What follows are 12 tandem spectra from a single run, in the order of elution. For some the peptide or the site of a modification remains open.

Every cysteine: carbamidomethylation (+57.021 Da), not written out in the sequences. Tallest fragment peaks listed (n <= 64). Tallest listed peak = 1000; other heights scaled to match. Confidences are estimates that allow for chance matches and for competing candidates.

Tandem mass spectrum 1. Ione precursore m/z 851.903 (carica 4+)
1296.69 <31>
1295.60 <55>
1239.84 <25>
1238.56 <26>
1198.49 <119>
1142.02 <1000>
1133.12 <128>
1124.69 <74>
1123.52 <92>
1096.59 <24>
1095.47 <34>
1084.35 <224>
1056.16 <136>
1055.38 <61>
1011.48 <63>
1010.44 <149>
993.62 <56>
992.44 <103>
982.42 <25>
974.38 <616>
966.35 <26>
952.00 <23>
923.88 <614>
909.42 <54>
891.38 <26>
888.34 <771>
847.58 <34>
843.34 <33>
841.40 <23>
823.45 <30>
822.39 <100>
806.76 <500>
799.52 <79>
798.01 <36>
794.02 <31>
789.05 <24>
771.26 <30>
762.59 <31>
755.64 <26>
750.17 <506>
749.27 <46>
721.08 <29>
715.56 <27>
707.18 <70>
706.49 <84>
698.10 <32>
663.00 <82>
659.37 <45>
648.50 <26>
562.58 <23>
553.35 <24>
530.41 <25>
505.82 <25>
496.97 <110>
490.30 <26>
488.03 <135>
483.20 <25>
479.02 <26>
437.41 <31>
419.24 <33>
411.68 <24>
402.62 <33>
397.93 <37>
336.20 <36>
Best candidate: SSSRGPSYSTIN[+0.9840]GYTAYISSPSYVETESTRR
Est. probability: 0.40
Close rivals: anything else - 0.60
Annotation:
* 749.27 = y6
* 663.00 = y11^2
* 706.49 = y12^2
* 750.17 = y13^2
* 888.34 = y15^2
* 923.88 = y16^2
* 974.38 = y17^2
* 1084.35 = y19^2
* 1142.02 = y20^2
* 1198.49 = y21^2
* 659.37 = b7
* 822.39 = b8
* 909.42 = b9
* 1010.44 = b10
* 1123.52 = b11
* 1238.56 = b12
* 1295.60 = b13
* 1133.12 = b22^2
* 891.38 = b9-H2O
* 992.44 = b10-H2O
* 496.97 = b10-H2O^2
* 806.76 = y14^2 or b16-H2O^2
* 823.45 = b8+i
* 993.62 = b10-H2O+i
* 1011.48 = b10+i
* 1124.69 = b11+i
* 1296.69 = b13+i

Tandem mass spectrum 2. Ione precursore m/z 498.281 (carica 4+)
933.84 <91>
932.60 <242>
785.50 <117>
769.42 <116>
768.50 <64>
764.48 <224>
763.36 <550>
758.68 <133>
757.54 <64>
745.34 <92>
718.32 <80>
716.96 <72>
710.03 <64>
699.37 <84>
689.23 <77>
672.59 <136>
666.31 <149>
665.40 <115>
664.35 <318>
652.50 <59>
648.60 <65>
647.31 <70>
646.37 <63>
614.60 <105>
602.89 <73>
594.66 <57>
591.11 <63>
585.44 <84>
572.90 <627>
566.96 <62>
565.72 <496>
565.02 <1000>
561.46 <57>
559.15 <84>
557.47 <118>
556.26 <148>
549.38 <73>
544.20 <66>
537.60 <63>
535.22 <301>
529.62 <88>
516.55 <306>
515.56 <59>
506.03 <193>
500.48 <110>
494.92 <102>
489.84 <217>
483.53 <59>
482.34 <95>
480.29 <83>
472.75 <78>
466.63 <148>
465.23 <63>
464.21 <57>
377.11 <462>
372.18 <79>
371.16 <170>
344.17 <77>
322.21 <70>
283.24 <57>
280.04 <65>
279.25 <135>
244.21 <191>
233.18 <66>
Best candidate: N[+0.9840]GKFTDVVPVFLDGKKPK
Est. probability: 0.95
Annotation:
* 244.21 = y2
* 500.48 = y4
* 557.47 = y5
* 279.25 = y5^2
* 672.59 = y6
* 785.50 = y7
* 932.60 = y8
* 516.55 = y9^2
* 565.02 = y10^2
* 377.11 = y10^3
* 614.60 = y11^2
* 549.38 = b5
* 664.35 = b6
* 763.36 = b7
* 480.29 = b9^2
* 482.34 = y4-H2O
* 768.50 = y7-NH3
* 283.24 = b3-H2O
* 646.37 = b6-H2O
* 647.31 = b6-NH3
* 665.40 = b6+i
* 764.48 = b7+i

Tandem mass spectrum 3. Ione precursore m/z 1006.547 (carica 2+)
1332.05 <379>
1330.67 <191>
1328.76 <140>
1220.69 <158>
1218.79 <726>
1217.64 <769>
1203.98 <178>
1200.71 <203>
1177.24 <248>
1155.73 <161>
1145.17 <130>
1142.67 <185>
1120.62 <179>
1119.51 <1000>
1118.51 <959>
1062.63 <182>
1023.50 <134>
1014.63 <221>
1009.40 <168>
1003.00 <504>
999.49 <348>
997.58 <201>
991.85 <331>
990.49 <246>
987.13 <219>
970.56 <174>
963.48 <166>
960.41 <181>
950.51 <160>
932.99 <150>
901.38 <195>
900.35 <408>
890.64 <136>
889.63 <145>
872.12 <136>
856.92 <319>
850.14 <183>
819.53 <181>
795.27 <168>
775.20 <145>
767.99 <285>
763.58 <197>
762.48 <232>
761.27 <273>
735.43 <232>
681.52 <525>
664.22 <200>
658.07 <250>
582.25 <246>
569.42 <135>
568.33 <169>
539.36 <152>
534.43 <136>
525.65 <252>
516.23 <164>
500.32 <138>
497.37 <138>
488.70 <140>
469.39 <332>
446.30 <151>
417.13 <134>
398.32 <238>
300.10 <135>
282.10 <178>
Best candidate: VISYFAIVGATQAASGKEAK with an M+1 precursor
Est. probability: 0.99
Annotation:
* 761.27 = y8
* 990.49 = y10
* 1118.51 = y12
* 1217.64 = y13
* 1330.67 = y14
* 856.92 = y17^2
* 900.35 = y18^2
* 300.10 = b3
* 681.52 = b6
* 950.51 = b9
* 282.10 = b3-H2O
* 582.25 = a5
* 1218.79 = y13+i

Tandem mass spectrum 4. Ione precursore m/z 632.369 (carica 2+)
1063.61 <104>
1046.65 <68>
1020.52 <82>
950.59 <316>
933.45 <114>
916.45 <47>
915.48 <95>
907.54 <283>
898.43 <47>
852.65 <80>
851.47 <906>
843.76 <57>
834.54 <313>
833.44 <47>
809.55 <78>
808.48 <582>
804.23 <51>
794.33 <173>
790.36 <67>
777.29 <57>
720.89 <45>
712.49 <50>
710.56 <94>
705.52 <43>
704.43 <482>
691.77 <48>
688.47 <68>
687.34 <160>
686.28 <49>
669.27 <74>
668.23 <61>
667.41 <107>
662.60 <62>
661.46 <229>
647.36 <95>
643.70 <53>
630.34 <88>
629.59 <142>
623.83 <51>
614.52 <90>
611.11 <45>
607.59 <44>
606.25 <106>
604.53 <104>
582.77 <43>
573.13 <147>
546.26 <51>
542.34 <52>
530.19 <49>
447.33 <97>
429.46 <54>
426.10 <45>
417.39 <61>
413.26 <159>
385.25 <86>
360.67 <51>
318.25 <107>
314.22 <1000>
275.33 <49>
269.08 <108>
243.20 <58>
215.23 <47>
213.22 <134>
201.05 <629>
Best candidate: SLLVFGTVEK[+43.0058]K
Est. probability: 0.85
Close rivals: anything else - 0.15
Annotation:
* 318.25 = y2
* 447.33 = y3
* 546.26 = y4
* 647.36 = y5
* 704.43 = y6
* 851.47 = y7
* 950.59 = y8
* 1063.61 = y9
* 201.05 = b2
* 314.22 = b3
* 413.26 = b4
* 687.34 = y6-NH3
* 833.44 = y7-H2O
* 933.45 = y8-NH3
* 1046.65 = y9-NH3
* 542.34 = b5-H2O
* 385.25 = a4
* 688.47 = y6-NH3+i
* 705.52 = y6+i
* 852.65 = y7+i

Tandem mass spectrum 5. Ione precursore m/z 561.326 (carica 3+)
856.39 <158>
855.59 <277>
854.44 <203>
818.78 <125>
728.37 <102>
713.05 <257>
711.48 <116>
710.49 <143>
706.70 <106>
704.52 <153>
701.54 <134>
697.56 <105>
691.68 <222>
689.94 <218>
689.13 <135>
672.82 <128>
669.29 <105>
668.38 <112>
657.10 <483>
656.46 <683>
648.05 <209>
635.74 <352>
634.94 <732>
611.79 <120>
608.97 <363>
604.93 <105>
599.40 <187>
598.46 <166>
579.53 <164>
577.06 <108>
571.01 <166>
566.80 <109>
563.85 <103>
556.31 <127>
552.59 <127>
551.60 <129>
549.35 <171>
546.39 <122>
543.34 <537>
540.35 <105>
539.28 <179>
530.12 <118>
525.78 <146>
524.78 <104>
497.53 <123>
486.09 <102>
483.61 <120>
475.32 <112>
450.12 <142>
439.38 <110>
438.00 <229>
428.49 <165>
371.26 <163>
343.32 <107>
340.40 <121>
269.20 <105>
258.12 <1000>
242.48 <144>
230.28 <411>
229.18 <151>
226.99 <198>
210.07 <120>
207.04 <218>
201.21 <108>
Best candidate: AWLPELVEK[+43.0058]AKNLK
Est. probability: 0.20
Close rivals: AWLPELVEKAK[+43.0058]NLK - 0.15; anything else - 0.65
Positional isomers that this scan does not fully resolve.
Annotation for the leading candidate:
* 543.34 = y9^2
* 656.46 = y11^2
* 713.05 = y12^2
* 258.12 = b2
* 371.26 = b3
* 710.49 = b6
* 230.28 = a2

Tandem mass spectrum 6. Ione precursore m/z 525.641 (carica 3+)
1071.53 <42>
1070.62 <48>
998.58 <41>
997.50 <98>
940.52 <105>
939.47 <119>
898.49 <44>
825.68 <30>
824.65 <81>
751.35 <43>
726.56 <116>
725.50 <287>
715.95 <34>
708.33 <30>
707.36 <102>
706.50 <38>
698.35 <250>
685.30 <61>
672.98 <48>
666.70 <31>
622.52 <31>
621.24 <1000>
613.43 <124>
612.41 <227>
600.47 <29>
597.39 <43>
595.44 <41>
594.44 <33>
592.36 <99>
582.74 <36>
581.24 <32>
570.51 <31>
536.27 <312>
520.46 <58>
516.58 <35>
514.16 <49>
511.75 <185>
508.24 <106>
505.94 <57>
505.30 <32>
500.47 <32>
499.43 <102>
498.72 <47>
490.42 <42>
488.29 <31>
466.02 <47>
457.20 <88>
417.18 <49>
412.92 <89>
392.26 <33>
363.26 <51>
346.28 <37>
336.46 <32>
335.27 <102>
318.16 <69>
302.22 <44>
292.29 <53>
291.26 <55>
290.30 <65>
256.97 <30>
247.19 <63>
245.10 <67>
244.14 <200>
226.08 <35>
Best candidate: YK[+43.0058]GIMDVLIRVPK
Est. probability: 0.90
Annotation:
* 244.14 = y2
* 499.43 = y4
* 612.41 = y5
* 725.50 = y6
* 363.26 = y6^2
* 824.65 = y7
* 412.92 = y7^2
* 939.47 = y8
* 1070.62 = y9
* 536.27 = y9^2
* 592.36 = y10^2
* 621.24 = y11^2
* 335.27 = b2
* 392.26 = b3
* 505.30 = b4
* 751.35 = b6
* 594.44 = y5-H2O
* 595.44 = y5-NH3
* 318.16 = b2-NH3
* 488.29 = b4-NH3
* 500.47 = y4+i
* 726.56 = y6+i
* 825.68 = y7+i

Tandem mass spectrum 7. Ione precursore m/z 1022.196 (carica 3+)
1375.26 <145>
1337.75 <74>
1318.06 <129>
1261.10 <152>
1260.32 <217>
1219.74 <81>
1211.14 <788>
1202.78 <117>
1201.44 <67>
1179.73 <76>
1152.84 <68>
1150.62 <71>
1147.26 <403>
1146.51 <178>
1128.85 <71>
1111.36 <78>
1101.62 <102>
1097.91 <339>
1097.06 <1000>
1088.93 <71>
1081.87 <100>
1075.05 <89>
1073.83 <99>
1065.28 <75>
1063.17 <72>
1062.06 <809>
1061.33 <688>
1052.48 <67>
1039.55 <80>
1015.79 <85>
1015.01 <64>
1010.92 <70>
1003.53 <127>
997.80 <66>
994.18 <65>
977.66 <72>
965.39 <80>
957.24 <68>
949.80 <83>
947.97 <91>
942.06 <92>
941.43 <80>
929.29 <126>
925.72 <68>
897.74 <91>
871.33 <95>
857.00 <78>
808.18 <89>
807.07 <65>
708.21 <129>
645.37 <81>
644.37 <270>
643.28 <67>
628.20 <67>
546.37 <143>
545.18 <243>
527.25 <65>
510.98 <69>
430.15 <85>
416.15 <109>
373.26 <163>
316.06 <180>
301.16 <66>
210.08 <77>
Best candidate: no peptide assigned

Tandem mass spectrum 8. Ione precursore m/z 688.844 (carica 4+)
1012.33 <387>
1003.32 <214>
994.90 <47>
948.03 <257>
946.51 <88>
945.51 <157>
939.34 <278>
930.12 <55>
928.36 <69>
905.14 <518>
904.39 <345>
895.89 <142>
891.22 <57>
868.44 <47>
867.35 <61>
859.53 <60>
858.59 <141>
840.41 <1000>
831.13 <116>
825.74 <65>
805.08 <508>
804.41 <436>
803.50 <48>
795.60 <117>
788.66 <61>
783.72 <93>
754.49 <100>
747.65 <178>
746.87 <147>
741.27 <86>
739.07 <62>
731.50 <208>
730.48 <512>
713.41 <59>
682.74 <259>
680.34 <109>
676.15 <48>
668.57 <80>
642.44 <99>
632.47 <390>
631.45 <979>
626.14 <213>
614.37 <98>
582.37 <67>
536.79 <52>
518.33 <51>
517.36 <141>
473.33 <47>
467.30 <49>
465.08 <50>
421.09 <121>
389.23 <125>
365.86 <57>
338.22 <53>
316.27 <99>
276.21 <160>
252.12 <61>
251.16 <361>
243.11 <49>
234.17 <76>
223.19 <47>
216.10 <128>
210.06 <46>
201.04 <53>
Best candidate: LHSEN[+0.9840]GDLVRQLEDAESQVNQLTR
Est. probability: 0.95
Annotation:
* 276.21 = y2
* 389.23 = y3
* 517.36 = y4
* 631.45 = y5
* 316.27 = y5^2
* 730.48 = y6
* 365.86 = y6^2
* 858.59 = y7
* 945.51 = y8
* 473.33 = y8^2
* 251.16 = b2
* 338.22 = b3
* 467.30 = b4
* 582.37 = b5
* 754.49 = b7
* 867.35 = b8
* 626.14 = b11^2
* 682.74 = b12^2
* 746.87 = b13^2
* 804.41 = b14^2
* 904.39 = b16^2
* 948.03 = b17^2
* 1012.33 = b18^2
* 614.37 = y5-NH3
* 713.41 = y6-NH3
* 795.60 = b14-H2O^2
* 831.13 = b15-H2O^2
* 223.19 = a2
* 518.33 = y4+i
* 632.47 = y5+i
* 731.50 = y6+i
* 859.53 = y7+i
* 946.51 = y8+i

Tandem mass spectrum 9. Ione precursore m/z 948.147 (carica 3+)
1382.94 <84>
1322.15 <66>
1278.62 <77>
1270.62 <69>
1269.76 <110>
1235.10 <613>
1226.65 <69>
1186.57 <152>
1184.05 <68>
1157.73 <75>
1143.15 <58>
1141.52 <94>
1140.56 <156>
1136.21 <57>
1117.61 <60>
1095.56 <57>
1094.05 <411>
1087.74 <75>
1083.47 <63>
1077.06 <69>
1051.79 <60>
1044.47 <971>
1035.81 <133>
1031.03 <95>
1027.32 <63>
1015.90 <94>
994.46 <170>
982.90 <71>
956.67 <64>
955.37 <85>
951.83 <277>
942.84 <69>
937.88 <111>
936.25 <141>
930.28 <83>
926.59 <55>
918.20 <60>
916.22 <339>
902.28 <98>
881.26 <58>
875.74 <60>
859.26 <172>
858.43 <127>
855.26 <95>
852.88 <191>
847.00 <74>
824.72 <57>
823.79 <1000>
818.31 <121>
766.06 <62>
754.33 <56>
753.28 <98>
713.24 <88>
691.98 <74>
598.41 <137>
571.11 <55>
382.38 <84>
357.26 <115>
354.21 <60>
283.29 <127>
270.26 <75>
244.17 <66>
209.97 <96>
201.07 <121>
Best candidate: ISSSPGQVGQAN[+0.9840]GYILEGKELDFYLR
Est. probability: 0.95
Annotation:
* 598.41 = y4
* 713.24 = y5
* 955.37 = y7
* 1083.47 = y8
* 1140.56 = y9
* 571.11 = y9^2
* 1269.76 = y10
* 1382.94 = y11
* 691.98 = y11^2
* 858.43 = y14^2
* 916.22 = y15^2
* 951.83 = y16^2
* 1015.90 = y17^2
* 1044.47 = y18^2
* 1094.05 = y19^2
* 1157.73 = y20^2
* 1186.57 = y21^2
* 1235.10 = y22^2
* 823.79 = y22^3
* 201.07 = b2
* 994.46 = b11-H2O
* 357.26 = b4-H2O or y5^2
* 1141.52 = y9+i
* 1270.62 = y10+i

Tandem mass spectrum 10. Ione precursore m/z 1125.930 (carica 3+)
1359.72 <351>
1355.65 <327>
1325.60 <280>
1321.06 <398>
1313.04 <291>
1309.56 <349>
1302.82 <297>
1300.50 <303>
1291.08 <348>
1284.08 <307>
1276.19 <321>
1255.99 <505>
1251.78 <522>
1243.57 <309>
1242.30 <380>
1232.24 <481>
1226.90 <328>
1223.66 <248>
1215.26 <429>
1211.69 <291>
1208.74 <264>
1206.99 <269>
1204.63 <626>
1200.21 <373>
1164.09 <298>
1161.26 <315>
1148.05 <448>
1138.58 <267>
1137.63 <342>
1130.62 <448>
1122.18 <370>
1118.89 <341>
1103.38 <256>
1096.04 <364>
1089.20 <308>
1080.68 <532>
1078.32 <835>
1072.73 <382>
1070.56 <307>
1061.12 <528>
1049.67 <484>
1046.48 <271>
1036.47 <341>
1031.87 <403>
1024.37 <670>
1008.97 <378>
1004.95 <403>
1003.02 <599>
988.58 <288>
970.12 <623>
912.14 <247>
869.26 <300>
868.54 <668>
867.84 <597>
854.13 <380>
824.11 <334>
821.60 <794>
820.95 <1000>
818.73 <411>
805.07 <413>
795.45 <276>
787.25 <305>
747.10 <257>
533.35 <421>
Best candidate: GANKLWQLLHTEPFVPALGAQTGNQAVQMVR with an M+1 precursor
Est. probability: 0.50
Close rivals: GAN[+0.9840]KLWQLLHTEPFVPALGAQTGNQAVQMVR - 0.15; anything else - 0.35
The extra dalton could be deamidation or an isotope peak.
Annotation for the leading candidate:
* 533.35 = y4
* 1103.38 = y10
* 1302.82 = y12
* 1359.72 = y13
* 820.95 = y16^2
* 818.73 = b14^2
* 867.84 = b15^2
* 1008.97 = b18^2
* 1072.73 = b20^2
* 1223.66 = y23-H2O^2
* 1206.99 = b23-H2O^2 or b23-NH3^2

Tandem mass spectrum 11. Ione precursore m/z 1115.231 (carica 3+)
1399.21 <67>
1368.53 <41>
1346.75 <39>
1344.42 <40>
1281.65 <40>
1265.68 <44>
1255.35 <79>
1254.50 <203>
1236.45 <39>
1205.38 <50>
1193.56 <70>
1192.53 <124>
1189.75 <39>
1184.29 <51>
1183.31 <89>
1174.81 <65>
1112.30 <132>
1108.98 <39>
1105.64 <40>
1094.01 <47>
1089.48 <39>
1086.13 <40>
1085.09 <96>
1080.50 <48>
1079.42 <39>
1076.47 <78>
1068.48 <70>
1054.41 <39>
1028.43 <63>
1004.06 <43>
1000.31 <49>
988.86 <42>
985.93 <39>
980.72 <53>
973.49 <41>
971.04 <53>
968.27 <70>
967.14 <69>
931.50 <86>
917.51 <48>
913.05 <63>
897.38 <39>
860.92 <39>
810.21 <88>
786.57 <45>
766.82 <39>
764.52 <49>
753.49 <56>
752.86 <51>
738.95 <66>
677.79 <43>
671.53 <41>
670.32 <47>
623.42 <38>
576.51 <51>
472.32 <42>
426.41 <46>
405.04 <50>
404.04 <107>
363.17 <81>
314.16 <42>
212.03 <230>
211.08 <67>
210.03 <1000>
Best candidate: IVSESGNKTYLPTGGLMLNIADTDYLNVTDK with an M+1 precursor
Est. probability: 0.90
Annotation:
* 363.17 = y3
* 1068.48 = y9
* 1183.31 = y10
* 1254.50 = y11
* 1079.42 = b10
* 1192.53 = b11
* 752.86 = b15^2
* 931.50 = b18^2
* 1080.50 = b21^2
* 670.32 = b7-NH3
* 1184.29 = y10+i
* 1193.56 = b11+i
* 1255.35 = y11+i

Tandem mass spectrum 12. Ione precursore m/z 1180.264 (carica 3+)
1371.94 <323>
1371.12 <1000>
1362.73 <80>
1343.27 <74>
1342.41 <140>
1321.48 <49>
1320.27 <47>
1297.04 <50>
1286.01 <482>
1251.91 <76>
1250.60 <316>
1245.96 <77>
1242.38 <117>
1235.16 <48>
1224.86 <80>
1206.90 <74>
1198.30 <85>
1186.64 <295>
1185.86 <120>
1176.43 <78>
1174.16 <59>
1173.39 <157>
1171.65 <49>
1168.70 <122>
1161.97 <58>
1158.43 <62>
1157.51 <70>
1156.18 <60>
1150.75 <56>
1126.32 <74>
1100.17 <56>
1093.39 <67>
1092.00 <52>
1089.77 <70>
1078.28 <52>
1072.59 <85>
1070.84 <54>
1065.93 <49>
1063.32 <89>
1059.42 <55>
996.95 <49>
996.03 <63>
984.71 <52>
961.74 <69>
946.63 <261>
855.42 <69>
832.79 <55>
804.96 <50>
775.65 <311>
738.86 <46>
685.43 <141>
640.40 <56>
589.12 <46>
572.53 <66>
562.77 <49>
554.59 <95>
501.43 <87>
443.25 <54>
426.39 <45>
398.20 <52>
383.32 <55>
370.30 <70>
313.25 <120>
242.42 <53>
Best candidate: IAIGAQMIGLAQGCFDQTIPYLQQREQFGQR with an M+1 precursor
Est. probability: 0.65
Close rivals: IAIGAQMIGLAQ[+0.9840]GCFDQTIPYLQQREQFGQR - 0.10; anything else - 0.25
The extra dalton could be deamidation or an isotope peak.
Annotation for the leading candidate:
* 775.65 = y12^2
* 946.63 = y15^2
* 1286.01 = y21^2
* 1342.41 = y22^2
* 1371.12 = y23^2
* 426.39 = b5
* 554.59 = b6
* 685.43 = b7
* 855.42 = b9
* 1224.86 = b13
* 1245.96 = b23^2
* 1150.75 = b12-NH3

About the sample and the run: Organism of origin: Caenorhabditis elegans. The study profiles the amyloid proteome of Caenorhabditis elegans, comparing wild-type (N2) worms with an mstr strain. Amyloids were enriched from young adult worms and analysed by bottom-up proteomics. Conditions of this sample: strain: N2; genotype: wild type; material: whole worms; time: young adult; extract: amyloid enrichment (water-recovered, NaCl-precipitated insoluble fraction). The proteins had been digested by trypsin. MS/MS on Orbitrap Fusion Lumos, fragmentation by HCD. Fragment m/z values are accurate only to about 0.5.